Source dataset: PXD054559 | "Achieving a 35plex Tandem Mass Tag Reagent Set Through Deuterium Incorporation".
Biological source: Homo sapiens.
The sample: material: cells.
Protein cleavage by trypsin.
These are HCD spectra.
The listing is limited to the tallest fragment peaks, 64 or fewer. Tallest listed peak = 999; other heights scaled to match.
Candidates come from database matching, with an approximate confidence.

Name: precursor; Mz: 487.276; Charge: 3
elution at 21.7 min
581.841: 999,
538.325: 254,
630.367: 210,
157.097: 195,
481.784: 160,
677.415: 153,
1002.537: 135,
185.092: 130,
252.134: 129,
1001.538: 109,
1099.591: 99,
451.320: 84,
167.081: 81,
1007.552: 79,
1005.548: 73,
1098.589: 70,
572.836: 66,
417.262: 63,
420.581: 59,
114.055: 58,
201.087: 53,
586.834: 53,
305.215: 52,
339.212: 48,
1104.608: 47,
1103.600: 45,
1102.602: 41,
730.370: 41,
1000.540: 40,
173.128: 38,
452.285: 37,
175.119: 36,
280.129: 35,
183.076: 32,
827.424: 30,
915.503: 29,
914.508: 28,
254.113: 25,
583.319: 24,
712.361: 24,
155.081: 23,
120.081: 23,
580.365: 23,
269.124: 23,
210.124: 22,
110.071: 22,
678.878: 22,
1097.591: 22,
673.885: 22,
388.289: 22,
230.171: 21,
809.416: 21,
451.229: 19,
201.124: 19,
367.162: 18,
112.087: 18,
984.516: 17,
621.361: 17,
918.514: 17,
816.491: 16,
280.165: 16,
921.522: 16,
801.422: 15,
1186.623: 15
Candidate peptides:
- [Acetyl]-ASPSLERPEK[TMTpro] (high, 99%)
Modifications: acetylation on the N-terminus and a TMTpro tag on K10
Theoretical neutral mass: 1458.8003 Da
Share of listed intensity explained: 66%
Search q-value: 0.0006
Taxon: Homo sapiens
Measured neutral mass: 1458.806 Da
Peak annotations:
112.087 R-NH3 immonium
114.055 b1
157.097 internal-SP-CO
167.081 internal-SP-H2O
173.128 internal-SL-CO
183.076 b2-H2O
185.092 internal-SP
201.087 b2
201.124 internal-SL
280.129 b3-H2O
305.215 intact tag
339.212 y3^2+
367.162 b4-H2O
417.262 y4^2+
420.581 y8^3+
451.320 y1
481.784 y5^2+
538.325 y6^2+
572.836 y7-H2O^2+
580.365 y2
581.841 y7^2+
583.319 internal-PSLER
621.361 y8-H2O^2+
630.367 y8^2+
673.885 y9^2+
677.415 y3
816.491 y4-NH3